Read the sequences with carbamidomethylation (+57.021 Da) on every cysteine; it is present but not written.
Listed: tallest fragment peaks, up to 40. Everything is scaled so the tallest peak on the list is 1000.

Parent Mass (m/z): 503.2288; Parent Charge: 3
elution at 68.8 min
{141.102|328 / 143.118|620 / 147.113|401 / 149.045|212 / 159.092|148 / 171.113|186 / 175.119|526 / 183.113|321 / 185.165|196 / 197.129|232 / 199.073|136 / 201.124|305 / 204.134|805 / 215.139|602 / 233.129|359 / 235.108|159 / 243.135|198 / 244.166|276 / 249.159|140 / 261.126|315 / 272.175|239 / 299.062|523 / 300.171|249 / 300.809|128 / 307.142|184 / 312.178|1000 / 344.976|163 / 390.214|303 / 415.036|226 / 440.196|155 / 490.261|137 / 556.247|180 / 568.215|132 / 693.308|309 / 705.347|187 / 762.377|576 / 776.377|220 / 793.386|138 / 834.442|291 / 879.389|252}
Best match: [Gln->pyro-Glu]-QGSPYIWHEDHR - 0.90
Mods: cyclisation to pyroglutamate on the N-terminus; Chemical formula: C68H90N20O20; Intensity explained: 22%; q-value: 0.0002; From protein: Protein transport protein Sec16B (Sec16b, Q75N33); Taxon: Rattus norvegicus; Measured neutral mass: 1506.665 Da; Order not fixed by the main ion series: Q1-I6, E9-D10
Marked peaks: imm W at 159.092, y1 at 175.119, y2 at 312.178, y6^2 at 440.196, y4 at 556.247, WHED internal at 568.215, y5 at 693.308, y6 at 879.389

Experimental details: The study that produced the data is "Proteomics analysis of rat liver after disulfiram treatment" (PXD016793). Organism(s): Rattus norvegicus. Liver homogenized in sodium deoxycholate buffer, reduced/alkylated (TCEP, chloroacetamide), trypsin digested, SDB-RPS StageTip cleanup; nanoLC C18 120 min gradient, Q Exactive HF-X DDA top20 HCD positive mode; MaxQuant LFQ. Conditions of this sample: strain: Sprague-Dawley; material: liver; treatment: none (standard diet alone); dose: 0 mg/kg body weight; medium: standard diet; time: 12 weeks. Peptides were produced with trypsin as the protease. Ion dissociation was performed by HCD.